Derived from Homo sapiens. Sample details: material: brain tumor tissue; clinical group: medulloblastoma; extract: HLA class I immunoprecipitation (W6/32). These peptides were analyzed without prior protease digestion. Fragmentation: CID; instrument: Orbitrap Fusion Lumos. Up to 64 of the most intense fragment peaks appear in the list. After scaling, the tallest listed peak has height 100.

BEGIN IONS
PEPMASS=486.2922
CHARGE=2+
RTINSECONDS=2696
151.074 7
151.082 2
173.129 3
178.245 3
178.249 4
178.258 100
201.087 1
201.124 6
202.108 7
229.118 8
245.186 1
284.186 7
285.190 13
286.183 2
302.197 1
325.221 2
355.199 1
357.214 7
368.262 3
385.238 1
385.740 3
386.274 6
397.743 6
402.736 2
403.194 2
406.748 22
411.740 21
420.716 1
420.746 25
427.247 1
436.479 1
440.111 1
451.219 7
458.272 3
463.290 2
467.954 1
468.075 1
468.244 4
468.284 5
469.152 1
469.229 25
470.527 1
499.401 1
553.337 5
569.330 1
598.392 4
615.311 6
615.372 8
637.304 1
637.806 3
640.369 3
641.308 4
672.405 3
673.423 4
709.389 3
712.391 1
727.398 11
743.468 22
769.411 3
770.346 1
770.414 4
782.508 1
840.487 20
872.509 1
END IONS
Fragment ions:
245.186,y2
615.372,y6
743.468,y7
872.509,y8
229.118,b2
357.214,b3
553.337,b5
640.369,b6
727.398,b7
840.487,b8
420.746,b8 2+
709.389,b7-H2O
355.199,b7-H2O 2+
411.740,b8-H2O 2+
201.124,a2
325.221,int KPV
What it could be: {"VEKPVSSIL": "98%"}
Molecular formula: C44H78N10O14
Theoretical neutral mass: 970.5699 Da
Precursor mass error: -0.1 ppm
Explained intensity: 33%
Cleavages seen: 7 of 8
Protein: Ena/VASP-like protein (EVL, Q9UI08)
Protein positions: 332-340
Taxon: Homo sapiens
Residues the ladder does not order: P4-V5